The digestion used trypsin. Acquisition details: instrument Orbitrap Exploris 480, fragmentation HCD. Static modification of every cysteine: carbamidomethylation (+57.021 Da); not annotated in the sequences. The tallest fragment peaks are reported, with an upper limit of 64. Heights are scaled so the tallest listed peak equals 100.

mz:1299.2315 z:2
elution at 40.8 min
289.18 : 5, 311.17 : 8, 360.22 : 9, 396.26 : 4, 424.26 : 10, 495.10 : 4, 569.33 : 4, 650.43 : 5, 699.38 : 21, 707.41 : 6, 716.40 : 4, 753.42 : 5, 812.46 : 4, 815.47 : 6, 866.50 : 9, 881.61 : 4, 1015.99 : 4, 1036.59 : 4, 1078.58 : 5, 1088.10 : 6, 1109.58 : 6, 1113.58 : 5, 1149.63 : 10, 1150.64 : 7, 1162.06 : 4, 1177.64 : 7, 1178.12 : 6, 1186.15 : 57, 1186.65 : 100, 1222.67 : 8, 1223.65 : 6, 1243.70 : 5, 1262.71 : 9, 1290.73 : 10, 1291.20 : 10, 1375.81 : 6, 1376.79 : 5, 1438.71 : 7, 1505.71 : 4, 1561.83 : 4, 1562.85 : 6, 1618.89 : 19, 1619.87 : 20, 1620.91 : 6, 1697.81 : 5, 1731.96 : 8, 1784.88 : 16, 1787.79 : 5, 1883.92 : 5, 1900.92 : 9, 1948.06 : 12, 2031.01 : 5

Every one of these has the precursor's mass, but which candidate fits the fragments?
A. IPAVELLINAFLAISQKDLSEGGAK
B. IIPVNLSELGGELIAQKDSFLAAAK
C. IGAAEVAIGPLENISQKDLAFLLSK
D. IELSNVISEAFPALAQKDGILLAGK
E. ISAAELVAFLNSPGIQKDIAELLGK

IIPVNLSELGGELIAQKDSFLAAAK, choice B. Matched b and y ions per candidate: 0 for A, 17 for B, 0 for C, 0 for D and 0 for E.

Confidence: very strong
Peak identities: 289.18 y3, 311.17 int. PVN, 360.22 y4, 424.26 int. IPVN, 650.43 b6, 707.41 y7, 866.50 b8, 1036.59 b10, 1078.58 y10, 1088.10 y21^2, 1149.63 y11, 1177.64 y23-17^2, 1186.15 y23^2, 1186.65 y23^2 M+1, 1222.67 b12, 1262.71 y12, 1290.73 p-17^2, 1375.81 y13, 1561.83 y15, 1562.85 y15 M+1, 1618.89 y16, 1731.96 y17, 1948.06 y19
Looks chimeric with: ALAELAFVSCVMADTAHLPAEQVR (2+), giving 569.33 b6, 699.38 y6, 716.40 b7, 812.46 y7, 815.47 b8, 1438.71 y13, 1697.81 y15, 1883.92 y17